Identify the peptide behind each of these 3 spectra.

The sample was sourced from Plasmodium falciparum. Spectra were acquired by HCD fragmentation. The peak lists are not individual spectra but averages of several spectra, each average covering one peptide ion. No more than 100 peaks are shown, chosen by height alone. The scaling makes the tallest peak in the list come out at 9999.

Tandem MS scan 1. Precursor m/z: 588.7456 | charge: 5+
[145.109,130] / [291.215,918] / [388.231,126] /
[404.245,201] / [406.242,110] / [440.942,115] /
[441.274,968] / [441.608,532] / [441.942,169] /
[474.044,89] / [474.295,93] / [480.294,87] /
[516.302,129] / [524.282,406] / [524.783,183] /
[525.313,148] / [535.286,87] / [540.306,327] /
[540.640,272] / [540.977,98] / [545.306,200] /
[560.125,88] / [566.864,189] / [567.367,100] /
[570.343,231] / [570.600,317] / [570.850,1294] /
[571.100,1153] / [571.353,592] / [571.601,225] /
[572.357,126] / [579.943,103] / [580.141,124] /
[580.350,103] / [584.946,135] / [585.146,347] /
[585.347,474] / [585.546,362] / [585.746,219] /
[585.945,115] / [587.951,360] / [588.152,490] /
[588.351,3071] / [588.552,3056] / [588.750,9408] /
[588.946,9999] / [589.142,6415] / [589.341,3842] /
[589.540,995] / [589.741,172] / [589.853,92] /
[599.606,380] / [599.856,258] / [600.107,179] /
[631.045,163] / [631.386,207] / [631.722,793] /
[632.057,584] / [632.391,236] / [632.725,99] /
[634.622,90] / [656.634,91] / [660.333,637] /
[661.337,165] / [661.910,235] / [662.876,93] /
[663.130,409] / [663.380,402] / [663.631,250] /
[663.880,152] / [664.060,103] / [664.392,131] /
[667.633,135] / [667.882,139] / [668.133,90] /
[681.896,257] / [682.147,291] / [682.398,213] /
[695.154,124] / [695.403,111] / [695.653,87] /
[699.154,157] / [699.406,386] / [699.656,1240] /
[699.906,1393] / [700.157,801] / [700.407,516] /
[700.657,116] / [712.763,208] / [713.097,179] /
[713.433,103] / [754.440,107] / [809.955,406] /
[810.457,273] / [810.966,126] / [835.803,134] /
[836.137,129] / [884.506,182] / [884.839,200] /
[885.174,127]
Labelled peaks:
| m/z | ion |
|---|---|
| 291.215 | y1 |
| 406.242 | y2 |
| 535.286 | y3 |
| 404.245 | y4 2+ |
| 525.313 | y6 2+ |
| 441.274 | y7 3+ |
| 754.440 | y9 2+ |
| 631.722 | y11 3+ |
| 545.306 | b4 |
| 660.333 | b5 |
| 524.282 | b7 2+ |
| 809.955 | b11 2+ |
| 540.306 | b11 3+ |
| 631.045 | b12 3+ |
| 388.231 | y2-H2O |
| 516.302 | y6-H2O 2+ |
| 585.146 | parent-H2O 5+ |
| 585.347 | parent-NH3 5+ |
| 588.750 | parent 5+ |
| 572.357 | int(DK(+144.10)LA) |
| 145.109 | cleaved tag |
| 441.608 | y7 3+ 13C |
| 441.942 | y7 3+ 13C2 |
| 524.783 | b7 2+ 13C |
| 540.640 | b11 3+ 13C |
| 540.977 | b11 3+ 13C2 |
| 585.546 | parent-NH3 5+ 13C |
| 585.746 | parent-NH3 5+ 13C2 |
| 585.945 | parent-NH3 5+ 13C3 |
| 588.946 | parent 5+ 13C |
| 589.142 | parent 5+ 13C2 |
| 589.341 | parent 5+ 13C3 |
| 631.386 | b12 3+ 13C |
| 632.057 | y11 3+ 13C |
| 632.391 | y11 3+ 13C2 |
| 632.725 | y11 3+ 13C3 |
| 661.337 | b5 13C |
| 810.457 | b11 2+ 13C |
| 810.966 | b11 2+ 13C2 |
What it could be:
  (+144.10)-ATVEDK(+144.10)DK(+144.10)LADK(+144.10)IEK(+144.10)EDK(+144.10), probability 99%
Elemental formula: C112[13C]18H223N29[15N]6O40 | Residues the ladder does not order: A1-E4, K6-D7, K8-L9, A10-D11, I13-E14

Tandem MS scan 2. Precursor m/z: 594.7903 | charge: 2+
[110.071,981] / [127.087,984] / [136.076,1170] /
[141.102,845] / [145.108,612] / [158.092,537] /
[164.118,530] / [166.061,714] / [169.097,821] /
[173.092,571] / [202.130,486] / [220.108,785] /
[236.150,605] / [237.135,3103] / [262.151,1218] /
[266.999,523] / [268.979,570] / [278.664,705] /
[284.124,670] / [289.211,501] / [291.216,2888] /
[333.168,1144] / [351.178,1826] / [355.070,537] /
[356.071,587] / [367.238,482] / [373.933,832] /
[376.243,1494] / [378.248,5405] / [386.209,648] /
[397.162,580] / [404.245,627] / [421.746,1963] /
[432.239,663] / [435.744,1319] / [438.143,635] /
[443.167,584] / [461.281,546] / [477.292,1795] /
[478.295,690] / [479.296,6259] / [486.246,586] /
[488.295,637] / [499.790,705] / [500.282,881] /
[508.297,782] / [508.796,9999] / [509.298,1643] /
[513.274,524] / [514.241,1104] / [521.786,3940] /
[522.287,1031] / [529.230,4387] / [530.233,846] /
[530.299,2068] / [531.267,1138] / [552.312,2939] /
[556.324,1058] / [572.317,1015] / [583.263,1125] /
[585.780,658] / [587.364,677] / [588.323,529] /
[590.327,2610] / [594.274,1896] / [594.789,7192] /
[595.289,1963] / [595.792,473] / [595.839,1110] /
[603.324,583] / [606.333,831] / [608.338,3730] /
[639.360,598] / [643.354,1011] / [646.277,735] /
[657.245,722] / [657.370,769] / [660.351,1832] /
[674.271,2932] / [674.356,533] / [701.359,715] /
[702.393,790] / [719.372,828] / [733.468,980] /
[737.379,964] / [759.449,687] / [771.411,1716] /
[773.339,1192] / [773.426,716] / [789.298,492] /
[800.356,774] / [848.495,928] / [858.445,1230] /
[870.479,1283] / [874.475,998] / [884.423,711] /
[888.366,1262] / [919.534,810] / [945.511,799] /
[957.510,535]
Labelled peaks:
| m/z | ion |
|---|---|
| 529.230 | y4 |
| 202.130 | b1 |
| 333.168 | b2 |
| 432.239 | b3 |
| 660.351 | b5 |
| 158.092 | y1-NH3 |
| 404.245 | a3 |
| 585.780 | parent-H2O 2+ |
| 594.789 | parent 2+ |
| 110.071 | immonium H |
| 145.108 | cleaved tag |
| 530.233 | y4 13C |
| 595.289 | parent 2+ 13C |
| 595.792 | parent 2+ 13C2 |
What it could be:
  (+144.10)-GMVLDHGC(+57.02)R, probability 90%
Elemental formula: C45[13C]3H81N16[15N]O14S2 | Residues the ladder does not order: L4-D5, H6-R9

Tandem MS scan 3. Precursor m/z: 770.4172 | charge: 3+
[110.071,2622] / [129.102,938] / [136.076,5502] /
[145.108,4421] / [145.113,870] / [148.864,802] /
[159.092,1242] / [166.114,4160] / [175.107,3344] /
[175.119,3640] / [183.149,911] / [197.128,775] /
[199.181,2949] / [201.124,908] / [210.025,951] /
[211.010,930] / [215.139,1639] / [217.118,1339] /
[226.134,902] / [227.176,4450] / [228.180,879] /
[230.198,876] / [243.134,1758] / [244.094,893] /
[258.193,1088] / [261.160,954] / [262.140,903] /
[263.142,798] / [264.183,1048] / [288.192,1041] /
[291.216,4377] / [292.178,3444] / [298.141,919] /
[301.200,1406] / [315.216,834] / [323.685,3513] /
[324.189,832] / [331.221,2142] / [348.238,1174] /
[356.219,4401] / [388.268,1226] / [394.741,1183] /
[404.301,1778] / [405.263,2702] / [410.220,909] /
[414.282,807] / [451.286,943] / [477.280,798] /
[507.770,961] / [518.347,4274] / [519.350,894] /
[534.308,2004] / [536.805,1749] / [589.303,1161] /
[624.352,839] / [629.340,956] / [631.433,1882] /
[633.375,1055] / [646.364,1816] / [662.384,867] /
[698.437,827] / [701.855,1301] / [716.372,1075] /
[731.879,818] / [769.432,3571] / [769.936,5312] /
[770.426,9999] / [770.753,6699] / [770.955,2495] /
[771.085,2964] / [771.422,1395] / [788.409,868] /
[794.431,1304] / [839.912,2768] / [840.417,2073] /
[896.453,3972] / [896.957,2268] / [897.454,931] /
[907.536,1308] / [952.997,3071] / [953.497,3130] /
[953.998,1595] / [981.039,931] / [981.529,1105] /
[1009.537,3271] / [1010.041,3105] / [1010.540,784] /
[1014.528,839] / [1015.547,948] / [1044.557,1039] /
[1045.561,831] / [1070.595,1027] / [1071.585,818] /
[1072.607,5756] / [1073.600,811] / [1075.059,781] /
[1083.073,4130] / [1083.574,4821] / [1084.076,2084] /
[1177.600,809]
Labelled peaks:
| m/z | ion |
|---|---|
| 175.119 | y1 |
| 331.221 | y2 |
| 166.114 | y2 2+ |
| 646.364 | y5 |
| 323.685 | y5 2+ |
| 701.855 | y12 2+ |
| 839.912 | y14 2+ |
| 896.453 | y15 2+ |
| 952.997 | y16 2+ |
| 1009.537 | y17 2+ |
| 292.178 | b1 |
| 405.263 | b2 |
| 518.347 | b3 |
| 631.433 | b4 |
| 907.536 | b6 |
| 629.340 | y5-NH3 |
| 264.183 | a1 |
| 770.426 | parent 3+ |
| 145.108 | cleaved tag |
| 324.189 | y5 2+ 13C |
| 519.350 | b3 13C |
| 770.753 | parent 3+ 13C |
| 771.085 | parent 3+ 13C2 |
| 771.422 | parent 3+ 13C3 |
| 840.417 | y14 2+ 13C |
| 896.957 | y15 2+ 13C |
| 897.454 | y15 2+ 13C2 |
| 953.497 | y16 2+ 13C |
| 953.998 | y16 2+ 13C2 |
| 1010.041 | y17 2+ 13C |
| 1010.540 | y17 2+ 13C2 |
What it could be:
  (+144.10)-FILIFENQANTLDSIDRR, probability 90%
Elemental formula: C100[13C]3H165N28[15N]O31 | Residues the ladder does not order: F5-E6, N7-D13, S14-D16